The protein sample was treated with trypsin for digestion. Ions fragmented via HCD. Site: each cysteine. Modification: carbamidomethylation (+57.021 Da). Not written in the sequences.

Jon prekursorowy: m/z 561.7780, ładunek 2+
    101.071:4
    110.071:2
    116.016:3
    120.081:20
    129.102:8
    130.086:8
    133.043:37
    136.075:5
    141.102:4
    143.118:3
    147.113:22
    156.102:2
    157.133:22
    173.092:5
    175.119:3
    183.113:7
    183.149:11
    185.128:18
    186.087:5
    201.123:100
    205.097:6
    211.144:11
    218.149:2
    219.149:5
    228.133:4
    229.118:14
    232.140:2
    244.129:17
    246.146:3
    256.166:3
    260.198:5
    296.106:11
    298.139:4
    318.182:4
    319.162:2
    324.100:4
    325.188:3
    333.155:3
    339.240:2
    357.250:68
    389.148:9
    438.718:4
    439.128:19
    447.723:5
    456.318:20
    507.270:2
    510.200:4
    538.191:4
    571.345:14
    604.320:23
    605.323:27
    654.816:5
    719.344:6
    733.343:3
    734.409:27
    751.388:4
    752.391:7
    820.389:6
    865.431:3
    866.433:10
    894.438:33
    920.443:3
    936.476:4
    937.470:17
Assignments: 129.10 y1-H2O | 130.09 y1-NH3 | 133.04 imm(C(cam)) | 136.08 imm(Y) | 147.11 y1 | 183.15 internal-PI-CO | 201.12 a2 | 211.14 internal-PI | 229.12 b2 | 260.20 y2 | 296.11 internal-CY-CO | 324.10 internal-CY | 339.24 y3-H2O | 357.25 y3 | 389.15 b3 | 438.72 y7-H2O^2 | 439.13 internal-CYD | 447.72 y7^2 | 456.32 y4 | 571.35 y5 | 734.41 y6 | 894.44 y7
Top hit: DLCYDVPIK
Match confidence: very strong
Modifications: only the fixed ones
Molecular formula: C50H79N11O16S
Mass error: -1.1 ppm
Intensity explained: 61%
Bonds covered: 7 of 8
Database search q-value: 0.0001
Neutral mass: 1121.541 Da